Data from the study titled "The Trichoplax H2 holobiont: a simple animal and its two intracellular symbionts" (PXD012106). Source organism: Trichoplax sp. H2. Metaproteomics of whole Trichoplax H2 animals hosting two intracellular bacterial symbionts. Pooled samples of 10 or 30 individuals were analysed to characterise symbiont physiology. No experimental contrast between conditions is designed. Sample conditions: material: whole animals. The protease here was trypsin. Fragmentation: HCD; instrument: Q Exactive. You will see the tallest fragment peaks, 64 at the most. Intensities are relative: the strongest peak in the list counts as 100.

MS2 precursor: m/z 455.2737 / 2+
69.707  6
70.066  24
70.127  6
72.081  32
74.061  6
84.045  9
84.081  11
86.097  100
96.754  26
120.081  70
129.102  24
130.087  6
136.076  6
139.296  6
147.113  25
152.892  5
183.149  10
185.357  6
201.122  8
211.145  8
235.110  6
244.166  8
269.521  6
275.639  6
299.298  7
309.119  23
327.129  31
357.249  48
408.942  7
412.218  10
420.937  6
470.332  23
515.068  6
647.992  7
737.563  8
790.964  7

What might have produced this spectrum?
1) (pyro)-QSQIIPLK, 98%

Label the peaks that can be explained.
imm(L/I) = 86.097, y3 = 357.249, b3 = 327.129, y1 = 147.113, imm(P) = 70.066, y1-H2O = 129.102, b3-H2O = 309.119, y4 = 470.332, imm(K-NH3) = 84.081, internal IP-CO = 183.149, a1 = 84.045, internal IP = 211.145, y1-NH3 = 130.087